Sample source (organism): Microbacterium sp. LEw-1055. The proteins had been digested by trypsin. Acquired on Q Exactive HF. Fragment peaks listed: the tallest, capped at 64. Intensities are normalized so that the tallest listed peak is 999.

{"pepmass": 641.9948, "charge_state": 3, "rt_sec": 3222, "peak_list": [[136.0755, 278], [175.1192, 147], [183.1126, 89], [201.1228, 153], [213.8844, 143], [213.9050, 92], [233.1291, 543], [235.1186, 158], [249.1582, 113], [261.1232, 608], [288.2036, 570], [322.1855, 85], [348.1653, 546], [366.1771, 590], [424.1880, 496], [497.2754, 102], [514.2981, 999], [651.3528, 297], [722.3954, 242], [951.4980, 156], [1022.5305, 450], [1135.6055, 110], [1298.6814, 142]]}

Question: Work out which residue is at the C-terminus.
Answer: Arginine (R).

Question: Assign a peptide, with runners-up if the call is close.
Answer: EVHPYYIATQAHPELR, probability 99%

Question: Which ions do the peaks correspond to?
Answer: 136.0755 is imm Y, 175.1192 is y1, 201.1228 is a2, 233.1291 is internal PY-CO, 235.1186 is internal HP, 261.1232 is internal PY, 288.2036 is y2, 348.1653 is b3-H2O, 366.1771 is b3, 424.1880 is internal PYY, 497.2754 is y4-NH3, 514.2981 is y4, 651.3528 is y5, 722.3954 is y6, 951.4980 is y8, 1022.5305 is y9, 1135.6055 is y10, 1298.6814 is y11

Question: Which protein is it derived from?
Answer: CTP synthase (pyrG, A0A4Y3QQA3, Microbacterium testaceum), residues 518 to 533.

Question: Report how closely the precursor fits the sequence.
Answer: Computed m/z 641.9952, giving -0.7 ppm error.